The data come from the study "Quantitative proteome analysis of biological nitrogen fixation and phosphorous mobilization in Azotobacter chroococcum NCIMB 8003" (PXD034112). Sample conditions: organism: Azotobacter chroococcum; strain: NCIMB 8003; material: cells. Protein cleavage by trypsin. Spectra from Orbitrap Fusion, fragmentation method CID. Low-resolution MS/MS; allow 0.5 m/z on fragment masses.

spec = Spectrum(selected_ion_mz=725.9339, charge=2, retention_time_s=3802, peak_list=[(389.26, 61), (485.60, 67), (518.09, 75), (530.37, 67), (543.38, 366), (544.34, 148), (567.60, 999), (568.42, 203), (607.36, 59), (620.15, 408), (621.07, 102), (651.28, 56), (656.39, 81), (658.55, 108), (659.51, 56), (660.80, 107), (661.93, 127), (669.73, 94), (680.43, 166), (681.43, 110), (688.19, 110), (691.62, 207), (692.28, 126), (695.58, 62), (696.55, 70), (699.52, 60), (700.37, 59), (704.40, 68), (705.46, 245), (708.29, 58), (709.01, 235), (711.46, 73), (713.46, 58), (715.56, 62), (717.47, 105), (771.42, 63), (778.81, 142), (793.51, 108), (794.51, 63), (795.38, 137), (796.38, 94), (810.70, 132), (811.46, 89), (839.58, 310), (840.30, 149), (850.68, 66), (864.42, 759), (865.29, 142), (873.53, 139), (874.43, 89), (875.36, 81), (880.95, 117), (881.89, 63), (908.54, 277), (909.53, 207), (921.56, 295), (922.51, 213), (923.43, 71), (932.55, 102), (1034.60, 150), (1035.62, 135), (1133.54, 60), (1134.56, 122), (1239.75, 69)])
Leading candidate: LVGFLGALHPELGK [confident]
Modifications: none; Precursor mass error: +13.0 ppm; Intensity explained: 40%; Order taken from the database: L1-V2, G3-F4, P10-E11, L12-K14
Annotation: 389.26 = a4, 530.37 = b5, 543.38 = y5, 544.34 = y5 isotope, 620.15 = y12^2, 658.55 = b7, 659.51 = b7 isotope, 680.43 = y6, 771.42 = b8, 793.51 = y7, 794.51 = y7 isotope, 864.42 = y8, 865.29 = y8 isotope, 908.54 = b9, 909.53 = b9 isotope, 921.56 = y9, 922.51 = y9 isotope, 1034.60 = y10, 1134.56 = b11